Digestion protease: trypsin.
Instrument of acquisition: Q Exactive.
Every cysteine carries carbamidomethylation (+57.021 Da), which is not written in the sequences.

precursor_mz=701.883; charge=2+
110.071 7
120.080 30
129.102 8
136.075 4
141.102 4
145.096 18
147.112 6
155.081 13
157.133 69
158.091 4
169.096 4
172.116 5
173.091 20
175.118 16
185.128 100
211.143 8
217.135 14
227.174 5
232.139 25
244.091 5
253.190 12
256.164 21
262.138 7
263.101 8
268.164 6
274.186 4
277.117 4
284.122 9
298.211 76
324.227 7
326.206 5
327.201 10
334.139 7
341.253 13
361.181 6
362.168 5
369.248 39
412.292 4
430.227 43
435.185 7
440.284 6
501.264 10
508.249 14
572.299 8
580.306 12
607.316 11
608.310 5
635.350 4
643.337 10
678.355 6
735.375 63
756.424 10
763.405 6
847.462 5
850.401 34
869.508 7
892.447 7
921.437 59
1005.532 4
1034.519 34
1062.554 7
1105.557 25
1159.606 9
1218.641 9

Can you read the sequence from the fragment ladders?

Given a precursor m/z of 701.883 and a charge of 2+, the neutral mass equals 1401.751 Da.

y ions, from the C-terminus, starting at water plus a proton (19.018):
y1 175.118: +156.100 = R
y2 232.139: +57.021 = G
y3 361.181: +129.042 = E
y4 508.249: +147.068 = F
y5 607.316: +99.067 = V
y6 678.355: +71.039 = A
y7 735.375: +57.020 = G
y8 850.401: +115.026 = D
y9 921.437: +71.036 = A
y10 1034.519: +113.082 = L/I
y11 1105.557: +71.038 = A
y12 1218.641: +113.084 = L/I
From: last y ion; to: whole peptide (MH+); difference: 184.12 = a gap (could be A + L/I, in either order)

b series, read from the N-terminus, beginning at a proton (1.007):
b2 185.128: +184.121 = a gap (could be A + L/I, in either order)
b3 298.211: +113.083 = L/I
b4 369.248: +71.037 = A

What the steps support is [184.121 Da]LALADGAVFEGR; they leave the rest open. Read L as L or I.

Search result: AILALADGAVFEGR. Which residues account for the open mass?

184.121 = AI (calculated 184.121)
Calculated mass 1401.762 Da; observed 1401.751 Da.

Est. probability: 99%
Assignments: y1 +R = 175.118, y2 +G = 232.139, y3 +E = 361.181, y4 +F = 508.249, y5 +V = 607.316, y6 +A = 678.355, y7 +G = 735.375, y8 +D = 850.401, y9 +A = 921.437, y10 +L = 1034.519, y11 +A = 1105.557, y12 +L = 1218.641, b2 +AI = 185.128, b3 +L = 298.211, b4 +A = 369.248, y1-NH3 = 158.091, a2 = 157.133, a4 = 341.253, internal IL = 227.174, internal ADG = 244.091, internal ALA = 256.164, internal FE = 277.117, internal FEG = 334.139, immonium F = 120.080
Likely also present: TAFDVILAAAPADK [z=2] - y1 = 147.112, b2 = 173.091, y2 = 262.138, y4 = 430.227, b4 = 435.185, y5 = 501.264, y6 = 572.299, y7 = 643.337, y8 = 756.424, y9 = 869.508